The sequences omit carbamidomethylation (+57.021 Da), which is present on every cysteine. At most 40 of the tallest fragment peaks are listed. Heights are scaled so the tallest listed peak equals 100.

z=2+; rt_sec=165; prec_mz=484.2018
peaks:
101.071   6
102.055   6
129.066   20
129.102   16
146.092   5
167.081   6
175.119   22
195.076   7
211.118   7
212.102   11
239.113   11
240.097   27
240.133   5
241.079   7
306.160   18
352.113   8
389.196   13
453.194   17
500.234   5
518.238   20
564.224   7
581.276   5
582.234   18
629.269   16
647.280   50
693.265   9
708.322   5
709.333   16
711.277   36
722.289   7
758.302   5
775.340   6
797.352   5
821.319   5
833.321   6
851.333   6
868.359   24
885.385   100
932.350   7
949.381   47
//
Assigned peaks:
ion	m/z
a1	101.071
immonium E	102.055
y1	175.119
b2-18	239.113
b2-17	240.097
y2	306.160
y3-64	389.196
y3	453.194
y4-64	518.238
y4-18	564.224
y4	582.234
y5-64	647.280
y5-18	693.265
y5	711.277
y6-64	775.340
y6-18	821.319
ID: QQEEM[+15.9949]MR, 0.85; QQEEMM[+15.9949]R, 0.10
PTMs: oxidation on M5 | Calculated monoisotopic mass: 966.3899 Da | Precursor error: -0.9 ppm | Share of listed intensity explained: 44% | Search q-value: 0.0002 | Observed mass: 966.389 Da | Order not fixed by the main ion series: none

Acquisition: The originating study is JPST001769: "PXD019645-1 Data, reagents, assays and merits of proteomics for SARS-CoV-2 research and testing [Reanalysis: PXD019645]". The protein sample was treated with trypsin for digestion. MS/MS acquired on Orbitrap Fusion Lumos.